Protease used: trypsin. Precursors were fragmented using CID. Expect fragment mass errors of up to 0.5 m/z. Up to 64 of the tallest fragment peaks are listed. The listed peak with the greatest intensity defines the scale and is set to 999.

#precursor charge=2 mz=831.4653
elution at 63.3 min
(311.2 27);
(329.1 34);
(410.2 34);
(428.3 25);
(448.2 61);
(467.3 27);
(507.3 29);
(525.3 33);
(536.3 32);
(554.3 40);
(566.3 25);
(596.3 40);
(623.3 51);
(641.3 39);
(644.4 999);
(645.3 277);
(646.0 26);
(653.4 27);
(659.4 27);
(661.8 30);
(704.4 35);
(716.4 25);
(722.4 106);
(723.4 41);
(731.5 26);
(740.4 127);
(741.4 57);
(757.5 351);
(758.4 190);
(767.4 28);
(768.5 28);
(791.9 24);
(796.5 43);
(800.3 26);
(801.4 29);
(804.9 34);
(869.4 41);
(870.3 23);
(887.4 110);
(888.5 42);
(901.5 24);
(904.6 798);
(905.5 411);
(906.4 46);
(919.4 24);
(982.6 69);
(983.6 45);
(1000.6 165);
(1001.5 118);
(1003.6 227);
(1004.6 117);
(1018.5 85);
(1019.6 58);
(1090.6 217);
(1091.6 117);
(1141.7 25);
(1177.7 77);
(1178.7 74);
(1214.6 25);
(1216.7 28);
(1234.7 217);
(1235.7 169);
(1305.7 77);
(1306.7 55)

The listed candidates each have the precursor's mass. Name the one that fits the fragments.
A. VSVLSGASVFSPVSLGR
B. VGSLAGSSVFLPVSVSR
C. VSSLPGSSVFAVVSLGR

(B)
Totals of matched b and y ions: 2 for A, 14 for B and 1 for C.

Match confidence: 0.99
Peaks accounted for: 644.4 y6, 904.6 y8, 757.5 y7, 645.3 y6 isotope, 1003.6 y9, 1234.7 y12, 1090.6 y10, 758.4 b9, 1235.7 y12 isotope, 1000.6 b11-H2O, 740.4 b9-H2O or y7-NH3, 1001.5 b11-H2O isotope, 1004.6 y9 isotope, 1091.6 y10 isotope, 887.4 b10-H2O, 1018.5 b11, 1305.7 y13, 1177.7 y11, 448.2 y4, 1019.6 b11 isotope, 1306.7 y13 isotope, 888.5 b10-H2O isotope, 554.3 b7-H2O, 641.3 b8-H2O, 410.2 b5-H2O, 1216.7 y12-H2O, 653.4 y13 2+, 467.3 b6-H2O, 659.4 b8, 428.3 b5, 1214.6 b13